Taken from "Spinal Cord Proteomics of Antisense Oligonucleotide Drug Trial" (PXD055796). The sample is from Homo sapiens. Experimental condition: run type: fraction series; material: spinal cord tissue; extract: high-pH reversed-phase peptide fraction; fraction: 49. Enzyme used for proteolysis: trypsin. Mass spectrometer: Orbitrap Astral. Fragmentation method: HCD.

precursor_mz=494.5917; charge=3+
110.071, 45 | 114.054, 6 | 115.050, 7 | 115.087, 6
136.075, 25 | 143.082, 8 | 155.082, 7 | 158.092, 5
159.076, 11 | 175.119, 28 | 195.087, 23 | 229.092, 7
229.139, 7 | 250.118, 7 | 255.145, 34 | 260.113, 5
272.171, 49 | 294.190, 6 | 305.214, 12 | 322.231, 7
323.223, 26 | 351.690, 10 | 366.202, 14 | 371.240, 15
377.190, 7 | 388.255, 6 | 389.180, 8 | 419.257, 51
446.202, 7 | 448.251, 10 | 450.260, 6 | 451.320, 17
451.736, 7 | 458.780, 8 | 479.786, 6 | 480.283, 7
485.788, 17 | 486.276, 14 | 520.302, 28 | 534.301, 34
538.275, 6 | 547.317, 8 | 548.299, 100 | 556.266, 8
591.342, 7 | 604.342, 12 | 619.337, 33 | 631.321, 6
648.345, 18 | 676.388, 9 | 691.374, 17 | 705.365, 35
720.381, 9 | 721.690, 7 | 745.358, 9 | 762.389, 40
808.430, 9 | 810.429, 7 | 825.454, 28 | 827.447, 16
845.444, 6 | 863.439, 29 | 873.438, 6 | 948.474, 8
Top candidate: (+304.21)-NEATGGNYVPR - firm, 99%
Chemical formula: C57[13C]7H101N17[15N]2O21
Theoretical neutral mass: 1480.7595 Da
Precursor mass error: -4.2 ppm
Bonds covered: 10 of 10
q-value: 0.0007
Source protein: Tubulin beta-4A chain (TUBB4A, P04350)
Location: 52-62
Organism: Homo sapiens
Residues whose order the peaks leave open: none
Peak identities: 175.119 y1, 272.171 y2, 371.240 y3, 534.301 y4, 648.345 y5, 705.365 y6, 762.389 y7, 863.439 y8, 419.257 b1, 548.299 b2, 619.337 b3, 720.381 b4, 948.474 b7, 158.092 y1-NH3, 255.145 y2-NH3, 631.321 y5-NH3, 745.358 y7-NH3, 520.302 a2, 591.342 a3, 115.050 int. GG, 159.076 int. TG, 229.092 int. GGN, 136.075 Imm-Y, 305.214 intact tag